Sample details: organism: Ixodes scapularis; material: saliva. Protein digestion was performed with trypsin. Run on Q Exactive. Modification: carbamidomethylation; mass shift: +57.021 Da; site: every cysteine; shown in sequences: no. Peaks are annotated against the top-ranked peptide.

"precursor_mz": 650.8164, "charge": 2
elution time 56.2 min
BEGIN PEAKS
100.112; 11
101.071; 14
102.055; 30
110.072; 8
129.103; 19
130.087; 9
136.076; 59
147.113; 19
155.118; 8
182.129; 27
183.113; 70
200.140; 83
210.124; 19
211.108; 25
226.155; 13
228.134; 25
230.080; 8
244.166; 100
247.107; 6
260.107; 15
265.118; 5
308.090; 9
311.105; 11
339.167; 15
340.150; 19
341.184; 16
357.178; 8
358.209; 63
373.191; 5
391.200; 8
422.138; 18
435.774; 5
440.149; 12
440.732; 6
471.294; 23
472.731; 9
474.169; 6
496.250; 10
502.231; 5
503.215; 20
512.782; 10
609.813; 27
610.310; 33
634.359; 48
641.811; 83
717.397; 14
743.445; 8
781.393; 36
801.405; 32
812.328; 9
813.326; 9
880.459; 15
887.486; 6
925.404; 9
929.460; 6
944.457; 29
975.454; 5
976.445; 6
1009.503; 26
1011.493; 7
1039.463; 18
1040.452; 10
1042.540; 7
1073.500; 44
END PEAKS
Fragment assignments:
y1 147.11
y2 244.17
y3 358.21
y4 471.29
y5 634.36
y6 781.39
y6^2 391.20
y7 944.46
y7^2 472.73
y8 1073.50
b2 228.13
b3 357.18
y1-H2O 129.10
y1-NH3 130.09
y2-H2O 226.16
y3-NH3 341.18
y6-CH4SO 717.40
y7-CH4SO 880.46
y7-CH4SO^2 440.73
y8-CH4SO 1009.50
b2-H2O 210.12
b2-NH3 211.11
b3-H2O 339.17
b3-NH3 340.15
b4-H2O 502.23
b4-NH3 503.22
b6-H2O 812.33
b8-H2O 1039.46
b8-NH3 1040.45
a1 101.07
a2 200.14
p-H2O^2 641.81
internal YM[+15.9949] 311.11
internal EYM[+15.9949]-H2O 422.14
internal EYM[+15.9949] 440.15
internal YM[+15.9949]Y 474.17
Imm-E 102.06
Imm-Y 136.08
b6-H2O+i 813.33
Proposed peptide: QVEYM[+15.9949]YINPK
Confidence in the match: 99%
Modifications: oxidation on M5; Formula: C59H89N13O18S; Calculated mass: 1299.6169 Da; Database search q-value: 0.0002; Precursor neutral mass: 1299.618 Da; Residues the ladder does not order: Q1-V2